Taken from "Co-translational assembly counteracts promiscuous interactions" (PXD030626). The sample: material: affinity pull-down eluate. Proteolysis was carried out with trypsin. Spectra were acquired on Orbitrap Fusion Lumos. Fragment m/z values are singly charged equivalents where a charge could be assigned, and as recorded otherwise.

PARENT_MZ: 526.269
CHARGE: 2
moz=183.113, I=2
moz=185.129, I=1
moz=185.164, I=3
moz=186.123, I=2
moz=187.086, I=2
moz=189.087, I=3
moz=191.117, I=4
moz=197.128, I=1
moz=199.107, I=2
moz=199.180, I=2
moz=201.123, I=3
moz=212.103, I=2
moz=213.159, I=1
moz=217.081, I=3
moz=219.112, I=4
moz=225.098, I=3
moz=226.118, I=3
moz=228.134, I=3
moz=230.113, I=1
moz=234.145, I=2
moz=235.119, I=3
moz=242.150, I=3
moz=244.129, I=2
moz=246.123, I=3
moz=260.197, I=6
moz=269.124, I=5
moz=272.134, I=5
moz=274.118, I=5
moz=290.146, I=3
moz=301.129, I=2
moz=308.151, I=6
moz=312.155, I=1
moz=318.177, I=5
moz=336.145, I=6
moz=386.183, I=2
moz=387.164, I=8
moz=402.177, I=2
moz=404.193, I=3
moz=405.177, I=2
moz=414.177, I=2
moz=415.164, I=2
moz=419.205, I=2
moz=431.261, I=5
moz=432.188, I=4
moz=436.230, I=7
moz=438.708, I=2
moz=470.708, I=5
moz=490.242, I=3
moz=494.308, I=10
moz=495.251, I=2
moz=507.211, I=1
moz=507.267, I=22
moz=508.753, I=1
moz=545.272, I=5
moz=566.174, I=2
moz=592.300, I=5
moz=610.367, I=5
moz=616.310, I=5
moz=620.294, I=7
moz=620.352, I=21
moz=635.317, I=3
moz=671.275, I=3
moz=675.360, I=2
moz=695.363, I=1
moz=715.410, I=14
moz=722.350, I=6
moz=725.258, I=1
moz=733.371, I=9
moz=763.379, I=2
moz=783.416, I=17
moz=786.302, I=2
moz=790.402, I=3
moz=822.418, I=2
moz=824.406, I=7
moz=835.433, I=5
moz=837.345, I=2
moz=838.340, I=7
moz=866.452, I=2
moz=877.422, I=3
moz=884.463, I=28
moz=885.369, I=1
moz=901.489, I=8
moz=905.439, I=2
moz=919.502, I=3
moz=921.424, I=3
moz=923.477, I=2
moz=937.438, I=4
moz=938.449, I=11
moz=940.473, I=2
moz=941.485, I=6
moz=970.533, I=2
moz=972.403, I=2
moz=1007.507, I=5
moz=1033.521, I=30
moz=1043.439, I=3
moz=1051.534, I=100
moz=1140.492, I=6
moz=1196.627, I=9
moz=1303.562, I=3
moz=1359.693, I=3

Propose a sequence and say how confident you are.
1) AGTAMLAMSAK (confidence 95%)

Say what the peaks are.
y2-NH3	201.123
b3-H2O	212.103
b3	230.113
b5-H2O	414.177
b5	432.188
y4	436.230
y5-NH3	490.242
y5	507.267
b6	545.272
b7	616.310
y6	620.352
y7-H2O	733.371
y8	822.418
b10	905.439
y9	923.477
precursor	1051.534

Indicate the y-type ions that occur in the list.
y4, y5, y6, y8 and y9.

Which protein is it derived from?
Translation initiation factor eIF2B subunit delta (GCD2, P12754), residues 487 to 497.

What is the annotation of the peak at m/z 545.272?
At m/z 545.272 the ion is b6, which denotes the first 6 residues (AGTAML), charge 1+.